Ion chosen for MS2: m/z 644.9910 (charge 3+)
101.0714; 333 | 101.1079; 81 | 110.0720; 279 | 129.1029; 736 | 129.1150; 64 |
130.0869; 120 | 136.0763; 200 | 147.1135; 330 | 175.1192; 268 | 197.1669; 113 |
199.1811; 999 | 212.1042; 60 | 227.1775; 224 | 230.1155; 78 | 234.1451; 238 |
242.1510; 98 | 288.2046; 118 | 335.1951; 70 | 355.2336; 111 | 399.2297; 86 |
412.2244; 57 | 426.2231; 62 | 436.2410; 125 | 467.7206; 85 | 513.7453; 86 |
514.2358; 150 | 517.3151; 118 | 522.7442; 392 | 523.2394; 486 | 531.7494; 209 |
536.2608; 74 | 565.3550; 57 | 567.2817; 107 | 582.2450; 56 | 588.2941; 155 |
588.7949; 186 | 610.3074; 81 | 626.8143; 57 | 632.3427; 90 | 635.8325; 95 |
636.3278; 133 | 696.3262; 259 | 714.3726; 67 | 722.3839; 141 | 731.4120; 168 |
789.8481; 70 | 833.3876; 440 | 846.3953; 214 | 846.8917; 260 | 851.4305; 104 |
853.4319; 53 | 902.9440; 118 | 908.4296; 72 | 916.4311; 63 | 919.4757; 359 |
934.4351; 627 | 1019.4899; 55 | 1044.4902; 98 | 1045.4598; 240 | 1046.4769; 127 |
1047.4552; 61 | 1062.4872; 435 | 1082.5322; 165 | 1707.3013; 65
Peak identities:
y(1): 175.1192
y(4): 517.3151
y(5): 632.3427
y(6): 731.4120
y(8): 919.4757
y(9): 1082.5322
y(10)^2: 610.3074
y(13)^2: 789.8481
y(14)^2: 846.3953
y(15)^2: 902.9440
b(6): 714.3726
b(7): 851.4305
b(7)^2: 426.2231
b(9)^2: 536.2608
a(1): 101.1079
immonium H: 110.0720
immonium R: 129.1150
immonium Y: 136.0763
y(14)^2 M+1: 846.8917
Assignment: KILDEDHYGMVDVKDR
Probability: 99%
Next best: none found
Elemental formula: C83H133N23O28S
Cleavages seen: 11 of 15
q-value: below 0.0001

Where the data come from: In terms of species, the sample is from Saccharomyces cerevisiae. Experimental condition: material: mitochondria; genotype: wild type; method: Orbitrap Exploris 480, DDA positive mode. Cleaved with trypsin. The experiment used HCD for fragmentation.